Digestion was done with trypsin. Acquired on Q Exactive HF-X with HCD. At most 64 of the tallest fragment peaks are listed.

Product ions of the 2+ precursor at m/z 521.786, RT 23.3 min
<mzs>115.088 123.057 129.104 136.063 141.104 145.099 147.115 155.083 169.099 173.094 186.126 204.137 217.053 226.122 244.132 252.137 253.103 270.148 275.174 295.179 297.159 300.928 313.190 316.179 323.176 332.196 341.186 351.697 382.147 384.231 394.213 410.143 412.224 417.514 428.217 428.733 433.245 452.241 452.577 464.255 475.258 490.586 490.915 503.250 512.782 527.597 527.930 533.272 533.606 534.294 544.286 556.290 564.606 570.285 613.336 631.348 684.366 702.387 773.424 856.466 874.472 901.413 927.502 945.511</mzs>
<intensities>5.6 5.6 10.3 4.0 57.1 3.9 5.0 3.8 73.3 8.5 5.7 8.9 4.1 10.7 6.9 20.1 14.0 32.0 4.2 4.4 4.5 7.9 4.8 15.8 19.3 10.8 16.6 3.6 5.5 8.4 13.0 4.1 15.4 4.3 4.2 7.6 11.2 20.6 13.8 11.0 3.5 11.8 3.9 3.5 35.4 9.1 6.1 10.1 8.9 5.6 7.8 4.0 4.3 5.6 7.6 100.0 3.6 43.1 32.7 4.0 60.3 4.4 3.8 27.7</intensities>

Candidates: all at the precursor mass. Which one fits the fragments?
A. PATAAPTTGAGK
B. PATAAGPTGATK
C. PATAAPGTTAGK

Final answer: A, PATAAPTTGAGK. Matched b and y ion counts: 17 for A, 12 for B and 15 for C.

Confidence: near certain
Peak annotations: y7 (631.35); b2 (169.10); y10 (874.47); a2 (141.10); y8 (702.39); p-H2O^2 (512.78); y9 (773.42); b3 (270.15); y11 (945.51); b3-H2O (252.14); b4-H2O (323.18); b4 (341.19); y7^2 (316.18); b5 (412.22); b5-H2O (394.21); y5 (433.25); y11-H2O^2 (464.26); y4 (332.20); internal ATA-H2O (226.12); y1-H2O (129.10); y2 (204.14); internal AT (173.09); a5 (384.23); y7-H2O (613.34); y10-H2O^2 (428.73); internal ATA (244.13); y2-H2O (186.13); y6 (534.29); y1 (147.12); a4 (313.19); y3 (275.17); internal PTTGA (428.22); y10-H2O (856.47); internal AT-CO (145.10); internal AT-H2O (155.08); y11-H2O (927.50); y8^2 (351.70)